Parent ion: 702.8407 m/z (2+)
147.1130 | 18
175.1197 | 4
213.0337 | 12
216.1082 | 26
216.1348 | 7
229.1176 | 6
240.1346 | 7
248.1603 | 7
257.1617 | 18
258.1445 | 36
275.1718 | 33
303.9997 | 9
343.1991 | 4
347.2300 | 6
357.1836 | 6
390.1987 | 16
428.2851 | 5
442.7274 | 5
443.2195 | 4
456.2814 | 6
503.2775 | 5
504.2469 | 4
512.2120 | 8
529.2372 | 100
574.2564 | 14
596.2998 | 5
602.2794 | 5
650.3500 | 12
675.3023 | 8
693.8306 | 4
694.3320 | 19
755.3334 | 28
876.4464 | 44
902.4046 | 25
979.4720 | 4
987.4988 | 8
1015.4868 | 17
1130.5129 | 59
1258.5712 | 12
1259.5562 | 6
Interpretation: RAEGDPEFLDQK
Confidence: 99%
Close rivals: none
Mods: none
Theoretical neutral mass: 1403.6681 Da
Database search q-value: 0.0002
Protein: Golgin B1 (GOLGB1, A0AAA9SMB5)
Residues: 593-604
Neutral mass: 1403.667 Da
What each peak is: {"y1": 147.1130, "internal LD": 229.1176, "y2-H2O": 257.1617, "y2-NH3": 258.1445, "y2": 275.1718, "y3": 390.1987, "y4": 503.2775, "internal FLDQ": 504.2469, "b5-NH3": 512.2120, "b5": 529.2372, "internal PEFLD": 602.2794, "y5": 650.3500, "p-H2O 2+": 693.8306, "p-NH3 2+": 694.3320, "b7": 755.3334, "y7": 876.4464, "b8": 902.4046, "b9": 1015.4868, "b10": 1130.5129, "b11": 1258.5712}

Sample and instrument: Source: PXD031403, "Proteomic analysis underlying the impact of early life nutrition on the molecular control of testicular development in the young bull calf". The sample under study is from Bos taurus. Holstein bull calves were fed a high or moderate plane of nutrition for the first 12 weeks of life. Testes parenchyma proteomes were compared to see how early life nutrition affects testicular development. Recorded for this sample: material: testes parenchyma. The proteins underwent trypsin digestion. MS2 spectra: HCD, acquired on Q Exactive.